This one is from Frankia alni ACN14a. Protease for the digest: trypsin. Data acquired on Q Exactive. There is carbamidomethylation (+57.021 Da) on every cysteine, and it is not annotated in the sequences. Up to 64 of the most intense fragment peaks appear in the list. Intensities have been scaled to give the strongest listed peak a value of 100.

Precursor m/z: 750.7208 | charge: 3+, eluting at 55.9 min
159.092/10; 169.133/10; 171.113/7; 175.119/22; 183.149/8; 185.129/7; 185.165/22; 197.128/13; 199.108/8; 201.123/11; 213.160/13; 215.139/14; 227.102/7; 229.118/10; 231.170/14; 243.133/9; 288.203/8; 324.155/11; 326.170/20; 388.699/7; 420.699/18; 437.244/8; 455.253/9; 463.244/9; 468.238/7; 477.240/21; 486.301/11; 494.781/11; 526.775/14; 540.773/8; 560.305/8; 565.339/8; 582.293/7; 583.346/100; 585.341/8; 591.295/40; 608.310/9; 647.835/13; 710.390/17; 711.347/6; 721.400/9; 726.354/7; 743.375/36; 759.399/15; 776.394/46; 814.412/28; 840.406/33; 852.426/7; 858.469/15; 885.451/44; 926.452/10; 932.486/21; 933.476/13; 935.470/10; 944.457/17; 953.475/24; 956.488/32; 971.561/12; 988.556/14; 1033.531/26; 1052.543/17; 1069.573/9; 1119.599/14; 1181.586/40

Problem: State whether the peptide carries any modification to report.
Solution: No modification to report.

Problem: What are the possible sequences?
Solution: TPFLDHELVELAAACPPELK
ID confidence: 99%

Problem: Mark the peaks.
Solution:
ion	m/z
y5	583.346
y6	743.375
y7	814.412
y8	885.451
y9	956.488
y10	1069.573
b2	199.108
b6	711.347
b7^2+	420.699
b8	953.475
b8^2+	477.240
b9	1052.543
b9^2+	526.775
b10	1181.586
b10^2+	591.295
b11^2+	647.835
y5-H2O	565.339
y6-NH3	726.354
b8-H2O	935.470
b8-H2O^2+	468.238
b10-H2O^2+	582.293
a2	171.113
internal LA	185.129
internal LV-CO	185.165
internal LD-CO	201.123
internal LV	213.160
internal EL-CO	215.139
internal PE	227.102
internal LD	229.118
internal EL	243.133
internal PPE	324.155

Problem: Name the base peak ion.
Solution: m/z 583.346 is assigned as y5, that is, the last 5 residues (PPELK), charge 1+.

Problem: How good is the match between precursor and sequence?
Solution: The theoretical value, m/z 750.7207, yields a relative error of +0.2 ppm.

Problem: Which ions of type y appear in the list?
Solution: y5, y6, y7, y8, y9 and y10.